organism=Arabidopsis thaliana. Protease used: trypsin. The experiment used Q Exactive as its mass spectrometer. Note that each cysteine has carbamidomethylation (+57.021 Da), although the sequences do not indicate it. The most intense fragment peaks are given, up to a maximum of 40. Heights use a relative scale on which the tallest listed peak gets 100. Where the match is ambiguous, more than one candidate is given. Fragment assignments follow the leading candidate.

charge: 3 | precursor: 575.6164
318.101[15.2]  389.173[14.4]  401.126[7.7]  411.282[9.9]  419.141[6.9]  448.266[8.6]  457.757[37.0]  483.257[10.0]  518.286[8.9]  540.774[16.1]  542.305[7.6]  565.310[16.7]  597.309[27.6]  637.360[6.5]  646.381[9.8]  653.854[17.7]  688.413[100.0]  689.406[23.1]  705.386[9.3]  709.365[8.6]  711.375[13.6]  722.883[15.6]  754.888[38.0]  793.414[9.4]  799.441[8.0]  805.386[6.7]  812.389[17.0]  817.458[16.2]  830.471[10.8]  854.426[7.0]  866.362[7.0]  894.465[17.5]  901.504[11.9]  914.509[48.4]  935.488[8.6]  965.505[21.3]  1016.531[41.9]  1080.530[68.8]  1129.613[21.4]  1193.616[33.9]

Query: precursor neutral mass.
The neutral mass is 1723.827 Da, from (m/z − 1.00728) × 3.

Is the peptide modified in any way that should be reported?
Yes. Modification list: oxidation on M10.

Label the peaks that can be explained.
- 518.286: y4
- 646.381: y5 +K
- 793.414: y6 +M(+15.99)
- 894.465: y7 +T
- 965.505: y8 +A
- 483.257: y8(2+)
- 1080.530: y9 +D
- 540.774: y9(2+)
- 1193.616: y10 +I
- 597.309: y10(2+)
- 653.854: y11(2+) +I
- 711.375: y12(2+) +D
- 754.888: y13(2+) +S
- 812.389: y14(2+) +D
- 419.141: b4
- 830.471: y7-64
- 901.504: y8-64
- 1016.531: y9-64
- 1129.613: y10-64
- 565.310: y10-64(2+)
- 722.883: y13-64(2+)
- 401.126: b4-18

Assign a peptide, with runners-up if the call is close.
1) TDSDIIDATM(+15.99)KELEK, probability 0.99

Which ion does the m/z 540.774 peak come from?
Ion y9(2+) is the peak at m/z 540.774: the last 9 residues (DATMKELEK), charge 2+.

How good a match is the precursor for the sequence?
We calculate m/z 575.6135, so the error is +5.1 ppm.